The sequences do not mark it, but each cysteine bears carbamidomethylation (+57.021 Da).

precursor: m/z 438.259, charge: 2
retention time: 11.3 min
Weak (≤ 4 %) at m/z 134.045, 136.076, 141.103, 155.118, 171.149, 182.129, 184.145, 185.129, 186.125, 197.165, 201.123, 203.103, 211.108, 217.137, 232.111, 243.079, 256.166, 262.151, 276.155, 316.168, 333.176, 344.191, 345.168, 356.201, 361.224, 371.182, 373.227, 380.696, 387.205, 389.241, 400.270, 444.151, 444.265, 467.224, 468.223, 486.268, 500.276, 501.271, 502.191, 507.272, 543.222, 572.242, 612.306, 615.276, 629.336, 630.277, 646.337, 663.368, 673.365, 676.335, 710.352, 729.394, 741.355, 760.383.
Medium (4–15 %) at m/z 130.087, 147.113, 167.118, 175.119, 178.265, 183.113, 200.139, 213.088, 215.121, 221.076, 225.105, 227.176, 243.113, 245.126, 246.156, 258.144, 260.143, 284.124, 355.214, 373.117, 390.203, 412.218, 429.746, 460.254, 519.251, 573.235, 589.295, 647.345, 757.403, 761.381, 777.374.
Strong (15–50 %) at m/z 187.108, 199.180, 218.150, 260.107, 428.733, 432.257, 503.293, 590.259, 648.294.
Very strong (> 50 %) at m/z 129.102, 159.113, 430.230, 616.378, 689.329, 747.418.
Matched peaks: y1 = 175.12; b2-NH3 = 243.11; y2-NH3 = 245.13; int LAA = 256.17; int AVS = 258.14; b2 = 260.14; y2 = 262.15; int MLA = 316.17; y3-NH3 = 344.19; b3-H2O = 355.21; b3-NH3 = 356.20; b3 = 373.23; int MLAA = 387.21; precursor-NH3 2+ = 429.75; y4 = 432.26; b4 = 444.27; y5-NH3 = 486.27; y5 = 503.29; y6 = 616.38; y7 = 747.42
Potential peptides:
- KMLAAVSR	very strong
Taxon: Mus musculus; Measured neutral mass: 874.503 Da

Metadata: The biological material was derived from Mus musculus. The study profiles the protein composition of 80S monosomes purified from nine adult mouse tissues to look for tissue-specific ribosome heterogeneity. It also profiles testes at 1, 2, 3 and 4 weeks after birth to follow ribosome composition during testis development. Sample conditions: material: kidney; time: adult; extract: 80S ribosome (monosome) proteins. Cleavage enzyme: trypsin. Instrument used: Orbitrap Fusion Lumos. Fragmentation used: HCD.